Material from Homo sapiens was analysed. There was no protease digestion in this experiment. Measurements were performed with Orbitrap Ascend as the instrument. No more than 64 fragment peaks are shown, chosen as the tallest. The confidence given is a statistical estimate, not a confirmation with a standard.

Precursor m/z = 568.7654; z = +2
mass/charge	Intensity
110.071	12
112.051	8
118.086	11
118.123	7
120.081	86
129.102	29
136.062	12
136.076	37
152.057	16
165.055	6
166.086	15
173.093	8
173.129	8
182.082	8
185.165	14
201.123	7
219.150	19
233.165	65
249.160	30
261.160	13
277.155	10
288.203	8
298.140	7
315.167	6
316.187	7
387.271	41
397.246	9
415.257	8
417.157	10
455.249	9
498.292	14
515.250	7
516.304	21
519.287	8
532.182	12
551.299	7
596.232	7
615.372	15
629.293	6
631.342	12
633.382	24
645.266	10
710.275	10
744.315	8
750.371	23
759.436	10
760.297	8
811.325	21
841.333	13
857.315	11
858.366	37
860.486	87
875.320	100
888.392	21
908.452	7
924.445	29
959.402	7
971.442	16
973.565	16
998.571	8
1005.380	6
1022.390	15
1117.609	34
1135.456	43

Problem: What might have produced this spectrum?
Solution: KADEANDNLF, 99%

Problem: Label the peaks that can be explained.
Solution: 120.081 imm. F, 166.086 y1, 261.160 y2-H2O, 298.140 b3-NH3, 315.167 b3, 515.250 b5, 629.293 b6, 744.315 b7, 841.333 b8-NH3, 858.366 b8, 971.442 b9